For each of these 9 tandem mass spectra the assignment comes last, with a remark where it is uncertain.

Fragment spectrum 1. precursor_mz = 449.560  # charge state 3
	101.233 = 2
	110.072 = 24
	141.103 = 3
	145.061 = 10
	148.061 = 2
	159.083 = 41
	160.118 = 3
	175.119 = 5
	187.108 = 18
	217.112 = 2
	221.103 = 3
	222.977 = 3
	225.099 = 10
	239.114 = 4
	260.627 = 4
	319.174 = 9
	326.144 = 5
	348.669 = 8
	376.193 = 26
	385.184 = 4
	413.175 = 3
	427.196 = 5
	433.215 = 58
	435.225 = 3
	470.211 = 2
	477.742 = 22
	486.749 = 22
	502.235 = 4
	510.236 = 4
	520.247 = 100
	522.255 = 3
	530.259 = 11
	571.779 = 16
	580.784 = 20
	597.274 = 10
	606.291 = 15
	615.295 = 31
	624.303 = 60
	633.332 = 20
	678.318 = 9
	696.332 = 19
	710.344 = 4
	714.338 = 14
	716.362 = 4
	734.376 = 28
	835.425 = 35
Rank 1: none found

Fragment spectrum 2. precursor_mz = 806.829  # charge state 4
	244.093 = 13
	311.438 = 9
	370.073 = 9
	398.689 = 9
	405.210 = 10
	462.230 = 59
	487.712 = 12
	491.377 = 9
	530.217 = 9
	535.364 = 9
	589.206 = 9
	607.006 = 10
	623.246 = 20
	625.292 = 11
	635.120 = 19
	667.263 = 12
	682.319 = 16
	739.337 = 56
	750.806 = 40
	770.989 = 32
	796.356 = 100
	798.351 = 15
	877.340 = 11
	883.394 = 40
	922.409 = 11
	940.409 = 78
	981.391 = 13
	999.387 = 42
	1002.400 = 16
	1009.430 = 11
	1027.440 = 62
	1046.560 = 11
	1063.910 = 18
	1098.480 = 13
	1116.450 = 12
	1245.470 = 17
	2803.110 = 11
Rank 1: unidentified

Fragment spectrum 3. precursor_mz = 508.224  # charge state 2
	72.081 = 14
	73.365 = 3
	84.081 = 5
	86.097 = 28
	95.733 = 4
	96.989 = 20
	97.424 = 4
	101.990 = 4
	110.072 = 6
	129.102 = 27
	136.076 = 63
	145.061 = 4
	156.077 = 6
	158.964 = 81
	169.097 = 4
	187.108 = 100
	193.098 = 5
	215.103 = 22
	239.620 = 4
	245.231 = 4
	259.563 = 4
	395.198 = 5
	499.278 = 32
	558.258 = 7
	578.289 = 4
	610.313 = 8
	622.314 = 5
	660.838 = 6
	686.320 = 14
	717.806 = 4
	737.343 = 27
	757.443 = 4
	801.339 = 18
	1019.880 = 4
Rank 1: DVDGAYM[Oxidation]TK [75%]
Fragment annotation:
	72.081 = 14 "imm V"
	73.365 = 3 "none"
	84.081 = 5 "imm K-17"
	86.097 = 28 "none"
	95.733 = 4 "none"
	96.989 = 20 "none"
	97.424 = 4 "none"
	101.990 = 4 "none"
	110.072 = 6 "none"
	129.102 = 27 "y1-18"
	136.076 = 63 "imm Y"
	145.061 = 4 "none"
	156.077 = 6 "none"
	158.964 = 81 "none"
	169.097 = 4 "none"
	187.108 = 100 "a2"
	193.098 = 5 "none"
	215.103 = 22 "b2"
	239.620 = 4 "none"
	245.231 = 4 "none"
	259.563 = 4 "none"
	395.198 = 5 "y3"
	499.278 = 32 "none"
	558.258 = 7 "y4"
	578.289 = 4 "none"
	610.313 = 8 "none"
	622.314 = 5 "none"
	660.838 = 6 "none"
	686.320 = 14 "y6"
	717.806 = 4 "none"
	737.343 = 27 "y7-64"
	757.443 = 4 "none"
	801.339 = 18 "y7"
	1019.880 = 4 "none"

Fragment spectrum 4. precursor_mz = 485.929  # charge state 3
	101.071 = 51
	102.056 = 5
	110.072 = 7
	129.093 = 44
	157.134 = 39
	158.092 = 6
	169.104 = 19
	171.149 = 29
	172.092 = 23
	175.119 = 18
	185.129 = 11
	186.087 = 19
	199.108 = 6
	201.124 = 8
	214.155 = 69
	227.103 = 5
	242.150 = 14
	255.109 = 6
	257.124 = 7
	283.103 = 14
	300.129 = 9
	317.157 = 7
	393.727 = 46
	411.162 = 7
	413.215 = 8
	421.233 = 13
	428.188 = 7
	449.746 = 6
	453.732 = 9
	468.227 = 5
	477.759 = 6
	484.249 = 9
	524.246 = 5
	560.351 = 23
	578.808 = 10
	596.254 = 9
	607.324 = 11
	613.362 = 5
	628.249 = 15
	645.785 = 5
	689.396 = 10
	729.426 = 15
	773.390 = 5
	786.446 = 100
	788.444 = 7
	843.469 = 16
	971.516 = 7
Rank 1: no peptide assigned

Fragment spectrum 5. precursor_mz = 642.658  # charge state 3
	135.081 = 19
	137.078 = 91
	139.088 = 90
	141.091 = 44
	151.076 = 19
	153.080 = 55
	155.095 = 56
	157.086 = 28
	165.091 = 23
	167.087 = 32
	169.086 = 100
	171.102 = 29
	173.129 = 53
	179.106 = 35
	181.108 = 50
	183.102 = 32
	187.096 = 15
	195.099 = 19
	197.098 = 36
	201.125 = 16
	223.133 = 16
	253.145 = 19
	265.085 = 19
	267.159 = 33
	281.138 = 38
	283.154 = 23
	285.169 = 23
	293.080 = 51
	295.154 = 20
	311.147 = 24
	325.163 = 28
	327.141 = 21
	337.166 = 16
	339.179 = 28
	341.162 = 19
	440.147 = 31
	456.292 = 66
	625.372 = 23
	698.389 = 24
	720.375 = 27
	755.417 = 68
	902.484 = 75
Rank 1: unidentified

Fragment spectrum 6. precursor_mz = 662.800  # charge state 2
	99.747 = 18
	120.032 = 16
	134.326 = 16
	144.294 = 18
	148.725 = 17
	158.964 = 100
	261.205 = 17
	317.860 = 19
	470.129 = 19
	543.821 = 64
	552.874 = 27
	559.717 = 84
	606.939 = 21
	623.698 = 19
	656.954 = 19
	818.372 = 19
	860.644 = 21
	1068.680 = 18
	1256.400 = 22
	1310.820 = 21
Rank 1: unidentified

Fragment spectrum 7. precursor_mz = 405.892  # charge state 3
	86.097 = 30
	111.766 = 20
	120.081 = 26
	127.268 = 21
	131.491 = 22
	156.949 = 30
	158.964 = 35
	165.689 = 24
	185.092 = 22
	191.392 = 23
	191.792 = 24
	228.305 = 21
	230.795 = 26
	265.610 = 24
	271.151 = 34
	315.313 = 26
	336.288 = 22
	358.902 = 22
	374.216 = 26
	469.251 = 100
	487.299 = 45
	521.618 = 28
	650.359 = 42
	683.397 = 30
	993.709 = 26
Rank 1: NRPTPYSRPK [80%]
Fragment annotation:
	86.097 = 30 "none"
	111.766 = 20 "none"
	120.081 = 26 "none"
	127.268 = 21 "none"
	131.491 = 22 "none"
	156.949 = 30 "none"
	158.964 = 35 "none"
	165.689 = 24 "none"
	185.092 = 22 "none"
	191.392 = 23 "none"
	191.792 = 24 "none"
	228.305 = 21 "none"
	230.795 = 26 "none"
	265.610 = 24 "none"
	271.151 = 34 "b2"
	315.313 = 26 "none"
	336.288 = 22 "none"
	358.902 = 22 "none"
	374.216 = 26 "y6(2+)"
	469.251 = 100 "b4"
	487.299 = 45 "y4"
	521.618 = 28 "none"
	650.359 = 42 "y5"
	683.397 = 30 "none"
	993.709 = 26 "none"

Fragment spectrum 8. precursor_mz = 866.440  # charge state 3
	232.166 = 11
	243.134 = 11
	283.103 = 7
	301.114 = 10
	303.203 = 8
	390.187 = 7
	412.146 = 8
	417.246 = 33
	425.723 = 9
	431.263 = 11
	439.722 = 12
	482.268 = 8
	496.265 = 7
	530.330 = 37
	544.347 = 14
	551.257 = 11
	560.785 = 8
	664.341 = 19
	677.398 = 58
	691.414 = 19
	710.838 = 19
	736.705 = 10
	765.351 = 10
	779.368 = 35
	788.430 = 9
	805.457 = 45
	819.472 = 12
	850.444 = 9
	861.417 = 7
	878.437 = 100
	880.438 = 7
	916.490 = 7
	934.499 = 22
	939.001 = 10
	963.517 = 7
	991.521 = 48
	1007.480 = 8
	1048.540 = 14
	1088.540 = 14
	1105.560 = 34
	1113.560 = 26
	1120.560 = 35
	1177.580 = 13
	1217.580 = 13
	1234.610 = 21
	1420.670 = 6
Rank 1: no peptide assigned

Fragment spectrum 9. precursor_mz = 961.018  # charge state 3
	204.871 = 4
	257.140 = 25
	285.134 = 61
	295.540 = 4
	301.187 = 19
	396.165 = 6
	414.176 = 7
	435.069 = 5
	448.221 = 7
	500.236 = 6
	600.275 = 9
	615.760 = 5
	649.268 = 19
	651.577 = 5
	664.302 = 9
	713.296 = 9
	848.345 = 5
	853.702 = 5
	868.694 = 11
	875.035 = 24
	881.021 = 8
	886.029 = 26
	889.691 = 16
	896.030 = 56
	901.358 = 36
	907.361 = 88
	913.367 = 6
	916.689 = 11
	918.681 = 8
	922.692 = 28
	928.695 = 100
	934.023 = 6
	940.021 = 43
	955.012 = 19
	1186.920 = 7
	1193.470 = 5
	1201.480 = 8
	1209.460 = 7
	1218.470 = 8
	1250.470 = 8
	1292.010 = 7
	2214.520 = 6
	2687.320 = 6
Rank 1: not identified

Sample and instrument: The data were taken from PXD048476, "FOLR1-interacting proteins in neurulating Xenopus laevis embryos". The biological material was derived from Xenopus laevis. The study asks how folate receptor 1 (FOLR1) acts during neural tube formation beyond its role in folate transport. FOLR1 was immunoprecipitated from lysates of neurulating Xenopus laevis embryos, and the co-precipitated proteins were identified by LC-MS/MS. Control immunoprecipitations used anti-GFP antibody or normal rabbit IgG. The proteins underwent trypsin digestion. Data acquired on Q Exactive.